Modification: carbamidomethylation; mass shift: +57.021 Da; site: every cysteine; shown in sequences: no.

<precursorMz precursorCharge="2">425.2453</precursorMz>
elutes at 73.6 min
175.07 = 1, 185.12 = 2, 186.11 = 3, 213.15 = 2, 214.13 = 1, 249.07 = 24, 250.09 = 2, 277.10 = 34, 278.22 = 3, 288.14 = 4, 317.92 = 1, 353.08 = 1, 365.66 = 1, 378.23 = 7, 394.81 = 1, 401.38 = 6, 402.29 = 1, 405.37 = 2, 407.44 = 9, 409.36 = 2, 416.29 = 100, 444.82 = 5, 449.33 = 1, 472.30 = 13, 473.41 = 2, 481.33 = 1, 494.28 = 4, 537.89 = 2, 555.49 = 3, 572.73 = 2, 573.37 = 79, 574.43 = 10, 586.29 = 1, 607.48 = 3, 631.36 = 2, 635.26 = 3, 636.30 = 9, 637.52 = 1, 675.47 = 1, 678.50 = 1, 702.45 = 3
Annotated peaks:
288.14  y2
401.38  y3
472.30  y4
573.37  y5
702.45  y6
277.10  b2
378.23  b3
555.49  y5-H2O
249.07  a2
416.29  precursor-H2O(2+)
402.29  y3 13C
473.41  y4 13C
574.43  y5 13C
Top candidate: FETALIR
Match probability: 0.50
Could also be: FETALLR (0.50)
The I/L forms fit the peaks equally well.

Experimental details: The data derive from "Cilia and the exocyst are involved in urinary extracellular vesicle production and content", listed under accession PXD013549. In terms of species, the sample is from Canis lupus familiaris. Recorded for this sample: strain: MDCK; material: extracellular vesicles from conditioned medium; medium: MEM with 5% exosome-depleted FBS; extract: ultracentrifugation pellet, tryptic digest. Digestion of the proteins employed trypsin. Source instrument: LTQ Orbitrap Elite. Fragment masses are of low resolution, good to about 0.5 m/z.